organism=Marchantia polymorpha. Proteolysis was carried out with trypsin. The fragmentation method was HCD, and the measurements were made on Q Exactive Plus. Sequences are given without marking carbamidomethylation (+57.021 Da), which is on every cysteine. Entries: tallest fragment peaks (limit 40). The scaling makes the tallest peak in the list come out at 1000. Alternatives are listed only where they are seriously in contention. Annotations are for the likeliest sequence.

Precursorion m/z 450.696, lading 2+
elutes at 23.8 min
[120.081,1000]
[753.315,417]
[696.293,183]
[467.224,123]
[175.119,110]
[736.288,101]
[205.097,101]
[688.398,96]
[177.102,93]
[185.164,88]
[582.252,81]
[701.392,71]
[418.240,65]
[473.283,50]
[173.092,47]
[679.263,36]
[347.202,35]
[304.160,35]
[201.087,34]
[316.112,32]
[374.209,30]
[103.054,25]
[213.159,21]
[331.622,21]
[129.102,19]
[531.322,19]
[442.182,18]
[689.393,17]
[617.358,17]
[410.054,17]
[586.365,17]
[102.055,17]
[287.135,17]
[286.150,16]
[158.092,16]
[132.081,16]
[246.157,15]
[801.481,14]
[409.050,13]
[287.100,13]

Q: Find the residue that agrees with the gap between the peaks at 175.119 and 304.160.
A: They sit 129.041 apart, and that matches glutamate (E) (residue mass 129.043).

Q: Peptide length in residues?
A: The peptide is 7 residues long.

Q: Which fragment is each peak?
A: 175.119 y1, 304.160 y2, 467.224 y3, 582.252 y4, 696.293 y5, 753.315 y6, 205.097 b2, 158.092 y1-NH3, 286.150 y2-H2O, 287.135 y2-NH3, 679.263 y5-NH3, 736.288 y6-NH3, 177.102 a2, 442.182 prec-NH3^2, 287.100 GND internal, 102.055 imm. E, 120.081 imm. F

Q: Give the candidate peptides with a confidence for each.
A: FGNDYER (prob. 99%)

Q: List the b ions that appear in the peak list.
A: b2.